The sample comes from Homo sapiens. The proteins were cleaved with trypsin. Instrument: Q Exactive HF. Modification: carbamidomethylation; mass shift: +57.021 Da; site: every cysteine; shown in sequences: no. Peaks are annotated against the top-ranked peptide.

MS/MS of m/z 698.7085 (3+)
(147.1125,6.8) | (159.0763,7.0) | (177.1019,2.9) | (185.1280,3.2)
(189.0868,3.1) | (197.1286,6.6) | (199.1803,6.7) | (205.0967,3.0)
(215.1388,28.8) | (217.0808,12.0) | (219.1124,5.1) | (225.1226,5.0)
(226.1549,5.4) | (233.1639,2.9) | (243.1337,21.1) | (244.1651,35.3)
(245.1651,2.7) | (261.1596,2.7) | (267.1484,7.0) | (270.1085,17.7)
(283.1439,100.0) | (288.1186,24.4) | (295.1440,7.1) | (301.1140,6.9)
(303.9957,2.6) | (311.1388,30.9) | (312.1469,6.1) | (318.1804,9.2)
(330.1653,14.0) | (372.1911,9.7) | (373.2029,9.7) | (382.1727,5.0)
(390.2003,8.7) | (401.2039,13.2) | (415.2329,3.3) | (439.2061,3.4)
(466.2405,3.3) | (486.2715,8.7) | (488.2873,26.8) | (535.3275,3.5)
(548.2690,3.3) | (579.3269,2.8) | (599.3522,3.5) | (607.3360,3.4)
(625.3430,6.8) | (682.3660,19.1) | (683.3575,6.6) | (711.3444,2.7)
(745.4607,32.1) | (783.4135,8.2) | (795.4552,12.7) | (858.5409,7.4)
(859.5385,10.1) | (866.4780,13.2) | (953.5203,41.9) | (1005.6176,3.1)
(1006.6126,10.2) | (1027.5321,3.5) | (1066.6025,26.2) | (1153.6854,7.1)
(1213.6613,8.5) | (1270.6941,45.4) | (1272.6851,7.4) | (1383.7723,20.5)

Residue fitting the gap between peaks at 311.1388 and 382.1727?
A difference of 71.0339 is observed; it matches alanine (A), residue mass 71.0371.

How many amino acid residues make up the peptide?
Length: 19 residues.

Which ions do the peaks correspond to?
* 147.1125 = y1
* 244.1651 = y2
* 488.2873 = y4
* 625.3430 = y5
* 682.3660 = y6
* 795.4552 = y7
* 866.4780 = y8
* 953.5203 = y9
* 1066.6025 = y10
* 1213.6613 = y11
* 607.3360 = y11 2+
* 1270.6941 = y12
* 1383.7723 = y13
* 311.1388 = b2
* 382.1727 = b3
* 711.3444 = b6
* 226.1549 = y2-H2O
* 283.1439 = a2
* 159.0763 = AS internal
* 177.1019 = GF-CO internal
* 185.1280 = AI internal
* 189.0868 = SE-CO internal
* 205.0967 = GF internal
* 215.1388 = EI-CO internal
* 217.0808 = SE internal
* 219.1124 = FA internal
* 225.1226 = EI-H2O internal
* 233.1639 = FL-CO internal
* 243.1337 = EI internal
* 261.1596 = FL internal
* 270.1085 = ASE-H2O internal
* 288.1186 = ASE internal
* 318.1804 = IGF internal
* 330.1653 = SEI internal
* 401.2039 = ASEI internal
* 439.2061 = GHPF internal

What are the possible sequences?
YFASEIIGFLSAIGHPFPK
Posterior probability: 99%

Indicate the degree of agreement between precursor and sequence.
From the calculated m/z, 698.7068, an error of +2.4 ppm follows.

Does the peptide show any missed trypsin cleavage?
The peptide contains none.

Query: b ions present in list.
b2, b3 and b6.

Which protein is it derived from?
Glomulin (GLMN, Q92990), residues 239 to 257.